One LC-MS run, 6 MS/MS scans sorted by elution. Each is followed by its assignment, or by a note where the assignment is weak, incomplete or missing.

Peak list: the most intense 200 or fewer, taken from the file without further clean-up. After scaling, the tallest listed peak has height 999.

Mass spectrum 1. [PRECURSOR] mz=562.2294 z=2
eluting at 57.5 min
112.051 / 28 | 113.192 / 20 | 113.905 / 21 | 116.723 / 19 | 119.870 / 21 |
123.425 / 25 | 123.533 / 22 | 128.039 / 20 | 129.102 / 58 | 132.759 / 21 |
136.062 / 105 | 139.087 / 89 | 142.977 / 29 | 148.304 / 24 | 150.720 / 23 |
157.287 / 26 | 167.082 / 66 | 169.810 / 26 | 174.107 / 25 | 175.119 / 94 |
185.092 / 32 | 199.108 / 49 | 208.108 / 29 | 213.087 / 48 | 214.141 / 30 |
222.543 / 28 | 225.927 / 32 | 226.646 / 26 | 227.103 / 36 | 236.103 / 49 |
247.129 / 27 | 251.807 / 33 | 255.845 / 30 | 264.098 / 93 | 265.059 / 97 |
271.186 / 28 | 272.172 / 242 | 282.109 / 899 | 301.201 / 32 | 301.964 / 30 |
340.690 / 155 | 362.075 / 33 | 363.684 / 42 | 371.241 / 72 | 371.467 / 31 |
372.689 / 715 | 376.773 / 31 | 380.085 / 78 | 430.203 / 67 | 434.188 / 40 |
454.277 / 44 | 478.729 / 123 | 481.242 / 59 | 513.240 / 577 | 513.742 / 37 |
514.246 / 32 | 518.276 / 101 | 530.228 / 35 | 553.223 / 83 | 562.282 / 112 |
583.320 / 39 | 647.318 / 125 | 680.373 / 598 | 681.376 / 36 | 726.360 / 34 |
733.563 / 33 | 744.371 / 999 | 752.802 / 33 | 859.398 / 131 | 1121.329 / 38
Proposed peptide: S[Phospho]PDPEM[Oxidation]VPR - 0.99
Formula: C43H71N12O19PS
Calculated monoisotopic mass: 1122.4417 Da
Mass error: +2.3 ppm
Matched intensity: 80%
Protein's organism: Mus musculus
Ions assigned: y(1) (175.119); y(2) (272.172); y(3) (371.241); y(4) (518.276); y(5) (647.318); y(6) (744.371); y(6) 2+ (372.689); y(7) (859.398); y(7) 2+ (430.203); y(8) 2+ (478.729); b(2) (265.059); b(3) (380.085); y(4)-CH4SO (454.277); y(5)-CH4SO (583.320); y(6)-CH4SO (680.373); y(6)-H2O (726.360); y(6)-CH4SO 2+ (340.690); y(6)-H2O 2+ (363.684); b(2)-H3PO4 (167.082); b(3)-H3PO4 (282.109); b(3)-H2O (362.075); precursor-H3PO4 2+ (513.240); precursor-CH4SO 2+ (530.228); precursor-H2O 2+ (553.223); internal-PD-CO (185.092); internal-PE-CO (199.108); internal-PD (213.087); internal-PE (227.103); precursor-H3PO4 2+ iso1 (513.742); precursor-H3PO4 2+ iso2 (514.246); y(6)-CH4SO iso1 (681.376)

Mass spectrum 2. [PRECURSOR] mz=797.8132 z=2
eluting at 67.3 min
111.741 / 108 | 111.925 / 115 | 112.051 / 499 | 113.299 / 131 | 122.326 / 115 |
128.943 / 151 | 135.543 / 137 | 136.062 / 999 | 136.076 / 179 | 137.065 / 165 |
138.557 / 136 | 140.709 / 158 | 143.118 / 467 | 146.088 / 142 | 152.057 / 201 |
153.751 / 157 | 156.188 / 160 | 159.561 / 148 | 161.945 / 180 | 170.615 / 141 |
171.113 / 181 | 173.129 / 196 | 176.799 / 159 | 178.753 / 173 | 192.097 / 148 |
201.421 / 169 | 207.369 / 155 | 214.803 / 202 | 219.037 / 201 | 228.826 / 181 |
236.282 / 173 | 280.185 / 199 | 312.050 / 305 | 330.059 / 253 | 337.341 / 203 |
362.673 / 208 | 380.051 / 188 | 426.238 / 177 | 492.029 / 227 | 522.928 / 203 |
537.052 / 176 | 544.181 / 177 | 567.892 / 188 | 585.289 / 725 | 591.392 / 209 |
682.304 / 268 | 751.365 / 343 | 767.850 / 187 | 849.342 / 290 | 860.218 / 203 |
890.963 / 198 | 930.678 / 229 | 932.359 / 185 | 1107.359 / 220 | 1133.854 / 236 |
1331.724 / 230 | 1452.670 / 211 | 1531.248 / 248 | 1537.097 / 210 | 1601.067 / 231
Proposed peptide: GLDDSEEPS[Phospho]PPEDK - 0.60
Ions assigned: y(5) (585.289); y(7) (849.342); b(2) (171.113); y(7)-H3PO4 (751.365); a(2) (143.118)

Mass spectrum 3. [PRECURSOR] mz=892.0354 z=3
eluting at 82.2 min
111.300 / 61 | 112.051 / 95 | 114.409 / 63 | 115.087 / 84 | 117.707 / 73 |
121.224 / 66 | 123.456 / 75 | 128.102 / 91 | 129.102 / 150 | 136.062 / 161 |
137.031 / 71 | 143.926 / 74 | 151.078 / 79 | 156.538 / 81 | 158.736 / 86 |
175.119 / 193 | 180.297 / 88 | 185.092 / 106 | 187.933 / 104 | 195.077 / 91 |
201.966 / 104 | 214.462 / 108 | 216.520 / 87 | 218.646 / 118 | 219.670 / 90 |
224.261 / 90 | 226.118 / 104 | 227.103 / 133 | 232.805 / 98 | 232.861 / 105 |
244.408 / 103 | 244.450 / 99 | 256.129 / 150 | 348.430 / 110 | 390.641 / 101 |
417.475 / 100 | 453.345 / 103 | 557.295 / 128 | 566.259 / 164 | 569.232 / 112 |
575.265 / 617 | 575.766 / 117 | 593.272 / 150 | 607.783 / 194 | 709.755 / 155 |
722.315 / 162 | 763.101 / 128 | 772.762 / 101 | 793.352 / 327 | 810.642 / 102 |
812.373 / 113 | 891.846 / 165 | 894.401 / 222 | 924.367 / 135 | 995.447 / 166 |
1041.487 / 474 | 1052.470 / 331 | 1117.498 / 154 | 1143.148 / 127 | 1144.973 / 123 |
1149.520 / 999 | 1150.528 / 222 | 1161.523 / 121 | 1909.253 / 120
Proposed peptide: TS[Phospho]PEPQRENAS[Phospho]PAPGTTAEEAMSR - 0.80 or T[Phospho]SPEPQRENAS[Phospho]PAPGTTAEEAMSR - 0.10
Protein's organism: Mus musculus
Ions assigned (best match): y(1) (175.119); y(5) (593.272); y(6) (722.315); y(7) (793.352); y(8) (894.401); y(9) (995.447); y(10) (1052.470); y(11) (1149.520); y(11) 2+ (575.265); y(11)-H2O 2+ (566.259); y(20)-H3PO4 2+ (1041.487); internal-PQ (226.118); internal-PE (227.103); internal-PGT (256.129); y(11) 2+ iso1 (575.766); y(11) iso1 (1150.528)

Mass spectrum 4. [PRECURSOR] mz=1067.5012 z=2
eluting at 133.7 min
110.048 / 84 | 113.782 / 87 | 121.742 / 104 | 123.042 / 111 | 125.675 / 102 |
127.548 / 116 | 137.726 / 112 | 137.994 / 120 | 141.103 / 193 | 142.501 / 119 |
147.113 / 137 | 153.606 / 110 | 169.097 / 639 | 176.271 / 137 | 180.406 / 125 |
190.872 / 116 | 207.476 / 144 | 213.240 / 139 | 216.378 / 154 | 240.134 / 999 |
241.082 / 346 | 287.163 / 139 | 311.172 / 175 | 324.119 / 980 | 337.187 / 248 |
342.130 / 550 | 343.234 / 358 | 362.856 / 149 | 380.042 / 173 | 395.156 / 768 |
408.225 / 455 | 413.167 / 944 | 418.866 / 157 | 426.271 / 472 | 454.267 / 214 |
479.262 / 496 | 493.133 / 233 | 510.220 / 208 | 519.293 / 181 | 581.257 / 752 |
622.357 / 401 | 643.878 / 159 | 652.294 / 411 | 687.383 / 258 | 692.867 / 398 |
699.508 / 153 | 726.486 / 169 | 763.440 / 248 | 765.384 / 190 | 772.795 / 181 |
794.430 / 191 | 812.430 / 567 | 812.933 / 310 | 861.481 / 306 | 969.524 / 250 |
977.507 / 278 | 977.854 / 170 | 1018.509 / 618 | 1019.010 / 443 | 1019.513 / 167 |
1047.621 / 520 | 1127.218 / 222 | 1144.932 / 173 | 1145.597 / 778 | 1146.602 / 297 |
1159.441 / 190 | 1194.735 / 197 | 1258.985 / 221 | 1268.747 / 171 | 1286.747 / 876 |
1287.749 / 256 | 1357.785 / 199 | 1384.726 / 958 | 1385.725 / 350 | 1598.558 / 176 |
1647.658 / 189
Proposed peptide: [Acetyl]-S[Phospho]ETAPAAPAAPAPVEKT[Phospho]PVK - 0.90 or [Acetyl]-SET[Phospho]APAAPAAPAPVEKT[Phospho]PVK - 0.05
Formula: C88H146N22O35P2
Calculated monoisotopic mass: 2132.9796 Da
Mass error: +3.9 ppm
Matched intensity: 67%
Protein's organism: Mus musculus
Ions assigned (best match): y(1) (147.113); y(3) (343.234); y(8) (977.507); y(10) (1145.597); y(13) (1384.726); y(13) 2+ (692.867); y(16) 2+ (812.430); y(4)-H3PO4 (426.271); y(10)-H3PO4 (1047.621); y(13)-H3PO4 (1286.747); y(13)-H3PO4 2+ (643.878); y(14)-H3PO4 (1357.785); y(16)-H3PO4 2+ (763.440); b(2)-H3PO4 (241.082); b(3)-H3PO4 (342.130); b(4)-H3PO4 (413.167); b(4)-H2O (493.133); b(5)-H3PO4 (510.220); b(6)-H3PO4 (581.257); b(7)-H3PO4 (652.294); precursor-H3PO4 2+ (1018.509); internal-AP-CO (141.103); internal-AP (169.097); internal-APA (240.134); internal-APAA (311.172); internal-PAAP (337.187); internal-PAAPA (408.225); internal-PVEK (454.267); internal-PAAPAA (479.262); internal-PAPVEK (622.357); y(16) 2+ iso1 (812.933); precursor-H3PO4 2+ iso1 (1019.010); precursor-H3PO4 2+ iso2 (1019.513); y(10) iso1 (1146.602); y(13)-H3PO4 iso1 (1287.749); y(13) iso1 (1385.725)

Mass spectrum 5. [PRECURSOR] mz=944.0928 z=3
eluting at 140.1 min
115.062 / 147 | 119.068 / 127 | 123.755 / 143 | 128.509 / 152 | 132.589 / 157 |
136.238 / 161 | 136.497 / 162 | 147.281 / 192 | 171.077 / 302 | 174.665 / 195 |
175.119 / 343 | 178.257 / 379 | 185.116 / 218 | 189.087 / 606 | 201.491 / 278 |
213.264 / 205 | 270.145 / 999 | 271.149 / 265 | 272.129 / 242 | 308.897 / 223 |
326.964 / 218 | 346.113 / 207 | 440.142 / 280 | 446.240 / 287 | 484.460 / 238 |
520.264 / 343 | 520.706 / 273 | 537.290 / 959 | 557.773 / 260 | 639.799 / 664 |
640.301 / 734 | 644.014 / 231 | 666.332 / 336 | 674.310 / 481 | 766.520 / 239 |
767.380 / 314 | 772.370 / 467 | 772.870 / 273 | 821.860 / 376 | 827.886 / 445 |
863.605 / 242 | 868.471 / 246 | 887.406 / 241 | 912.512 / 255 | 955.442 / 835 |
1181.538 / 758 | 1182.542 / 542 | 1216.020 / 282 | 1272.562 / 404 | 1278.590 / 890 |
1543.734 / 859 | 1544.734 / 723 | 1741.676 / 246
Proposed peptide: TSVLGSSEDAIEPVS[Phospho]PPEGMTEPGHAR - 0.90
Formula: C115H185N32O47PS
Calculated monoisotopic mass: 2829.2528 Da
Mass error: +1.3 ppm
Matched intensity: 60%
Protein's organism: Mus musculus
Ions assigned: y(1) (175.119); y(5) (537.290); y(6) (666.332); y(7) (767.380); y(9) (955.442); y(11) (1181.538); y(12) (1278.590); y(12) 2+ (639.799); b(2) (189.087); y(5)-NH3 (520.264); y(13)-H3PO4 2+ (674.310); y(15)-H3PO4 (1543.734); y(15)-H3PO4 2+ (772.370); b(2)-H2O (171.077); b(3)-H2O (270.145); b(3)-H2O iso1 (271.149); y(12) 2+ iso1 (640.301); y(15)-H3PO4 2+ iso1 (772.870); y(11) iso1 (1182.542); y(15)-H3PO4 iso1 (1544.734)

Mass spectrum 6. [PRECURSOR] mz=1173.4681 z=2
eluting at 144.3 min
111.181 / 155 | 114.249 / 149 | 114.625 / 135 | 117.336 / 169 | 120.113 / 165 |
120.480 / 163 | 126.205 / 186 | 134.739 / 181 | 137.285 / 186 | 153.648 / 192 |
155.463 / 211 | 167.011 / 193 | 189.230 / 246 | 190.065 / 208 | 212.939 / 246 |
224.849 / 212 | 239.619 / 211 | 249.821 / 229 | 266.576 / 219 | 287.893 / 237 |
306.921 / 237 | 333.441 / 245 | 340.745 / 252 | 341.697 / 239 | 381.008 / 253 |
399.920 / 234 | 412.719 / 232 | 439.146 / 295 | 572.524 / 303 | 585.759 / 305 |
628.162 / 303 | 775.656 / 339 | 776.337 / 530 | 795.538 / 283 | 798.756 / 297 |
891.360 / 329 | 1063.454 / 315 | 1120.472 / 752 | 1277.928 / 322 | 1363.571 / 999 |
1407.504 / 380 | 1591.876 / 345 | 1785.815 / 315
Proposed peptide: LESEEDS[Phospho]IGWGTADC[Carbamidomethyl]GPEASR - 0.55 or LES[Phospho]EEDSIGWGTADC[Carbamidomethyl]GPEASR - 0.35
Ions assigned (best match): y(7) (776.337); y(8) (891.360); y(10) (1063.454); y(11) (1120.472); y(13) (1363.571)

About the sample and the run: Biological source: Mus musculus. Experimental condition: material: cerebellar neural progenitor cells (primary culture); extract: phosphopeptides. Proteins were subjected to digestion with trypsin. MS/MS acquired on LTQ Orbitrap Elite.